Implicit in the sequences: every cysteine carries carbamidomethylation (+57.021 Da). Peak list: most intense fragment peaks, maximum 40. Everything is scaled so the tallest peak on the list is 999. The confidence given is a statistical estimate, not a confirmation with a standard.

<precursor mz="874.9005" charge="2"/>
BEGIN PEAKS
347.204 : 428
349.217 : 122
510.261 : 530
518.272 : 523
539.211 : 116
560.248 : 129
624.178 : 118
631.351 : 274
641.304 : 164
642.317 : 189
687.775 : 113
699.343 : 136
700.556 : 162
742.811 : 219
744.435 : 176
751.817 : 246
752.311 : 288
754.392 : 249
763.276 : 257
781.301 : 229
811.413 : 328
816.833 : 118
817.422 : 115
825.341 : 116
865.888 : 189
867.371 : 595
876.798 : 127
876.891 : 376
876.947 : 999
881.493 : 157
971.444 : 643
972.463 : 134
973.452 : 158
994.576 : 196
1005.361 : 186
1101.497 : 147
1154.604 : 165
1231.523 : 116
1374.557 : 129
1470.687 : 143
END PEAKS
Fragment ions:
- y(5), 518.272
- y(6), 631.351
- y(7), 744.435
- y(8), 881.493
- y(9), 994.576
- y(10), 1154.604
- b(8), 1005.361
- b(10), 1231.523
- y(13)-NH3, 1470.687
- precursor-H2O++, 865.888
Likeliest peptide: CTSDMCLHLLGGTQR (prob. 90%)
PTMs: only the fixed ones
Chemical formula: C69H117N23O24S3
Calculated mass: 1747.7804 Da
Precursor error: +3.5 ppm
Bonds covered: 6 of 14
Precursor neutral mass: 1747.786 Da
Probably co-isolated: TFQCNECGLMYATR, charge 2, m/z 875.87; its peaks: y(3) 347.204, y(5) 641.304, y(6) 754.392, y(7) 811.413, y(8) 971.444, y(11) 1374.557

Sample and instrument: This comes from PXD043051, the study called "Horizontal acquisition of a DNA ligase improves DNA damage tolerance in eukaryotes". Source organism: Adineta vaga. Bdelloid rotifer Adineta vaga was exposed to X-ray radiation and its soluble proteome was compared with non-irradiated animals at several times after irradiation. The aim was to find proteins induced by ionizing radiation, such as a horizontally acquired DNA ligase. Sample conditions: material: whole animal soluble protein extract. Proteolysis: trypsin. Spectra from timsTOF Pro.